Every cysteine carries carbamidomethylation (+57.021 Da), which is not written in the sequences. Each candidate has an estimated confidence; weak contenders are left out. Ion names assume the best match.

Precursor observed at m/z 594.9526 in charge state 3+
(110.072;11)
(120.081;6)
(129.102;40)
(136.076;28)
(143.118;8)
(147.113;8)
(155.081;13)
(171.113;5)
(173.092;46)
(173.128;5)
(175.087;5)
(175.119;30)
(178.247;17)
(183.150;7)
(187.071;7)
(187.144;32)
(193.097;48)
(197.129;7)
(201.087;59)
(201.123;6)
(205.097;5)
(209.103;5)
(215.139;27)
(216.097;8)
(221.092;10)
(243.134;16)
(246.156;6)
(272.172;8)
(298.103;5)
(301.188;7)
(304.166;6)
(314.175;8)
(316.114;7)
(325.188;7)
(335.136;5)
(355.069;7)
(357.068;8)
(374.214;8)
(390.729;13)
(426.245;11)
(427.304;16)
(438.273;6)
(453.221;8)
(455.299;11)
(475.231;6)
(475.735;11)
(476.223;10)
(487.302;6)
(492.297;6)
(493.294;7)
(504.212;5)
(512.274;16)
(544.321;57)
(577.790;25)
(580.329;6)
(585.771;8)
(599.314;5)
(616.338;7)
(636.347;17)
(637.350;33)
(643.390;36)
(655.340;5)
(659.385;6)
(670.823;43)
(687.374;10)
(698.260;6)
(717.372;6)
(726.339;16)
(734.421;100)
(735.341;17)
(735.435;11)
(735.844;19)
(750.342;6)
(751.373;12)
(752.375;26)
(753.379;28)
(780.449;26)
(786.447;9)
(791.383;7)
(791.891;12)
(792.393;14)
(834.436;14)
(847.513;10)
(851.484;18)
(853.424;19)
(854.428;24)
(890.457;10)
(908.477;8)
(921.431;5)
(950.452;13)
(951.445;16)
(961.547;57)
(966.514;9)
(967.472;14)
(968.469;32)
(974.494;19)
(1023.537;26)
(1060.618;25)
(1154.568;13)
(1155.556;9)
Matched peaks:
175.119	y1
246.156	y2
374.214	y3
487.302	y4
544.321	y5
643.390	y6
780.449	y7
390.729	y7++
851.484	y8
426.245	y8++
966.514	y9
1023.537	y10
512.274	y10++
1154.568	y11
577.790	y11++
670.823	y13++
735.341	y14++
791.891	y15++
201.087	b2
314.175	b3
726.339	y14-H2O++
173.092	a2
298.103	internal EGE-H2O
316.114	internal EGE
110.072	imm H
735.844	y14++ isotope
792.393	y15++ isotope
Candidate peptides:
  AELEGEMGDAHVGLQAR (confidence 0.99)
PTMs: none
Theoretical neutral mass: 1781.8366 Da
Precursor error: -0.4 ppm
Explained intensity: 35%
Bonds covered: 14 of 16
Measured neutral mass: 1781.836 Da
Likely co-fragmented peptide: GYNTDGSGFLR/2 at m/z 593.78, with b2 221.092, b3 335.136, y4 492.297, y6 636.347, y7 751.373

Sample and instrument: Species: Moorella thermoacetica ATCC 39073. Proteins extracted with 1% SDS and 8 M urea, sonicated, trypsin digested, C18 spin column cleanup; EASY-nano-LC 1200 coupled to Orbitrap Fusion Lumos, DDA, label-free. Experimental condition: strain: ATCC 39073. Proteolytic enzyme: trypsin. Instrument = Orbitrap Fusion Lumos; fragmentation = HCD.